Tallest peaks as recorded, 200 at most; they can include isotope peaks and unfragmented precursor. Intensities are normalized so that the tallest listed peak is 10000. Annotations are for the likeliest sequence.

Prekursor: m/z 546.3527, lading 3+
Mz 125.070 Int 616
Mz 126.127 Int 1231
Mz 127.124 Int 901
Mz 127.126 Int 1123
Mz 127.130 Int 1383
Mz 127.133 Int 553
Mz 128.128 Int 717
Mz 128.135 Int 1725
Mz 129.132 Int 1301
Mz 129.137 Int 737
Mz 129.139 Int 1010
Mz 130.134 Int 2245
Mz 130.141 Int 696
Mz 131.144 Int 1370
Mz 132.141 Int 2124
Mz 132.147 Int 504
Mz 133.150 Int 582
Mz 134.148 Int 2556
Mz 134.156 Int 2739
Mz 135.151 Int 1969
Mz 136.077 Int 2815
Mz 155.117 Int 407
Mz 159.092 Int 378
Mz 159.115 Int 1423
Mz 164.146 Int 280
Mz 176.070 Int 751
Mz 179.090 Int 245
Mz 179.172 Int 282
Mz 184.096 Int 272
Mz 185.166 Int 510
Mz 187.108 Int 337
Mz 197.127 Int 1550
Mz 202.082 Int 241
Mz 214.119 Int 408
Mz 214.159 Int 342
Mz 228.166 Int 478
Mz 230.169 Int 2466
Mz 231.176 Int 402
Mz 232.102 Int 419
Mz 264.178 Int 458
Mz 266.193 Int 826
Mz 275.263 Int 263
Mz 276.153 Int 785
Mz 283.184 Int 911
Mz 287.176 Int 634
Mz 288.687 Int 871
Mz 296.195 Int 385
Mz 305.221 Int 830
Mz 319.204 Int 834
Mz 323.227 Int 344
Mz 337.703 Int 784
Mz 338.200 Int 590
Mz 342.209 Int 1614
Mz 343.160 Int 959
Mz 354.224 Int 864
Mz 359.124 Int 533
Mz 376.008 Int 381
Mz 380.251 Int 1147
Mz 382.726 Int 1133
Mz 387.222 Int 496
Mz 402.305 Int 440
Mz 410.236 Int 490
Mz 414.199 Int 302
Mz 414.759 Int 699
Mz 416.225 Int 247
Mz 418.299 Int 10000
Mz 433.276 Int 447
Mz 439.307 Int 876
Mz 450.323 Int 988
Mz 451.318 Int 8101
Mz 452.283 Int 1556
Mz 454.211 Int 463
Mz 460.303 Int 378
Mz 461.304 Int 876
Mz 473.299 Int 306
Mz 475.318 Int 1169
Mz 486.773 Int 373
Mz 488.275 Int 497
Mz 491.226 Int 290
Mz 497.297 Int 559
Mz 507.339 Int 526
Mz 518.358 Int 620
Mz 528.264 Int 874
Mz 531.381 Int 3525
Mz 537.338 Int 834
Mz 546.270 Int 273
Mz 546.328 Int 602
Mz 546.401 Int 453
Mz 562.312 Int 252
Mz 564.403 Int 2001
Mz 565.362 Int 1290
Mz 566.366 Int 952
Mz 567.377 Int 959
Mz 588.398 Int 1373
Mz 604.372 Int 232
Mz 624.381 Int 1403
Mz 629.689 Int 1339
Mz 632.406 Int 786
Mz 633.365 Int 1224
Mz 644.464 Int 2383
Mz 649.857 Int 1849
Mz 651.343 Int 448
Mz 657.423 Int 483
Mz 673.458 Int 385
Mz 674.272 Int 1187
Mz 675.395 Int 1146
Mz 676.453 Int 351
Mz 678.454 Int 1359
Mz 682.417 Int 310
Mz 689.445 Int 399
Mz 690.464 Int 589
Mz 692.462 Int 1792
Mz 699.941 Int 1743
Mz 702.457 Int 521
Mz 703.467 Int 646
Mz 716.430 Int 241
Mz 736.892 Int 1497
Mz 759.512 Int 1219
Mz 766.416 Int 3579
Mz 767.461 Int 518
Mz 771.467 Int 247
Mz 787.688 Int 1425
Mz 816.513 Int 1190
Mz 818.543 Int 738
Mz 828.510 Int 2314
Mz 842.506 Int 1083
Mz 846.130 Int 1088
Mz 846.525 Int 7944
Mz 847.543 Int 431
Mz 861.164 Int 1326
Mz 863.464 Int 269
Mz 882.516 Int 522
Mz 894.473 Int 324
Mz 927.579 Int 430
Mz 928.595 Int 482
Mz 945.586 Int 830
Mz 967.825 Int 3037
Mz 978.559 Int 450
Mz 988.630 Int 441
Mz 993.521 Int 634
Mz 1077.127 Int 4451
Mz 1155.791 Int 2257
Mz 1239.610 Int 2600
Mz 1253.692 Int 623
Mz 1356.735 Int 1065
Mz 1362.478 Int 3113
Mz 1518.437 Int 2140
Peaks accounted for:
y1+ +K[+304.2071]: 451.318
y2+ +L: 564.403
y3+ +Q: 692.462
y6++ +DSV: 497.297
b1+ +[+304.2071]-I: 418.299
b2+ +L: 531.381
b3+ +L: 644.464
b5+ +DS: 846.525
b6+ +V: 945.586
b5-H2O+: 828.510
b6-H2O+: 927.579
reporter: 126.127
reporter: 127.124
reporter: 127.126
reporter: 127.130
reporter: 127.133
reporter: 128.128
reporter: 128.135
reporter: 129.132
reporter: 129.137
reporter: 129.139
reporter: 130.134
reporter: 130.141
reporter: 131.144
reporter: 132.141
reporter: 132.147
reporter: 133.150
reporter: 134.148
reporter: 134.156
reporter: 135.151
Best candidate: [+304.2071]-ILLDSVQLK[+304.2071]
Certainty: very high
Other contenders: n/a
Modified residues: a TMTpro tag on the N-terminus and a TMTpro tag on K9 | Formula: C63[13C]14H135N13[15N]4O20 | Calculated monoisotopic mass: 1636.0420 Da | Bond coverage: 7 of 8 | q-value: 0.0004 | Taxon: Homo sapiens | Measured neutral mass: 1636.036 Da

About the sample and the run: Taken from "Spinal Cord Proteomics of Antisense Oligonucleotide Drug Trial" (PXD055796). Sampled organism(s): Homo sapiens. Sample conditions: run type: fraction series; material: spinal cord tissue; extract: high-pH reversed-phase peptide fraction; fraction: 28. Peptides were produced with trypsin as the protease. Measured on Orbitrap Astral (HCD).